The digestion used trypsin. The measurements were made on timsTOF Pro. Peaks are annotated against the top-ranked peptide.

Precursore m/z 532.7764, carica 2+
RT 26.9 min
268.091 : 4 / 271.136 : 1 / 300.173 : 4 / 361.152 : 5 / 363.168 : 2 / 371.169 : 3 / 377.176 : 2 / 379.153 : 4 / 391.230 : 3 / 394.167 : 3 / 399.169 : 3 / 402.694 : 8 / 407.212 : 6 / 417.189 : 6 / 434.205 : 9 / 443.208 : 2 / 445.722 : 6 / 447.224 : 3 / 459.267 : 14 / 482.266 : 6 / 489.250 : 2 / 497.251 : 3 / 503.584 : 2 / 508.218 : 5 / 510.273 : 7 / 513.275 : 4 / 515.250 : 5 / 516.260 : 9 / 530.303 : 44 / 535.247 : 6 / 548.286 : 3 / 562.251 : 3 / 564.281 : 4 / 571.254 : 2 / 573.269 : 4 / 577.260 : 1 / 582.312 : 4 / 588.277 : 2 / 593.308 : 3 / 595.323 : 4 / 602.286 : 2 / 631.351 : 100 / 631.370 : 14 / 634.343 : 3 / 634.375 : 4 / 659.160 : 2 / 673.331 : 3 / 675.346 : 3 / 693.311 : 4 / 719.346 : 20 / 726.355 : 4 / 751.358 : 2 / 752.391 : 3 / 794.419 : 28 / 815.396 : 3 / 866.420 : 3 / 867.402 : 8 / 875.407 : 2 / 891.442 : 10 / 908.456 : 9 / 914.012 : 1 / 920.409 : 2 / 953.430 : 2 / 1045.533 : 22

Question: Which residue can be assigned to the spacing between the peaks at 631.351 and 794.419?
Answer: Observed difference: 163.068. Matching residue: tyrosine (Y). Residue mass: 163.063.

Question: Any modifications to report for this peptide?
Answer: None.

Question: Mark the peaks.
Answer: 631.351 y6, 530.303 y5, 794.419 y7, 459.267 y4, 891.442 y8-NH3, 908.456 y8, 434.205 b4, 535.247 b5, 445.722 y8-H2O 2+, 513.275 y5-NH3, 588.277 b6-H2O, 271.136 b3

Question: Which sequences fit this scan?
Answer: GVNYTAGLNR, probability 99%

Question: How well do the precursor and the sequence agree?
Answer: The calculated m/z comes out at 532.7778, for an error of -2.6 ppm.

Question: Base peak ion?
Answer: m/z 631.351 = y6; the last 6 residues (TAGLNR), charge 1+.

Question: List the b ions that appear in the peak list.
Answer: b3, b4 and b5.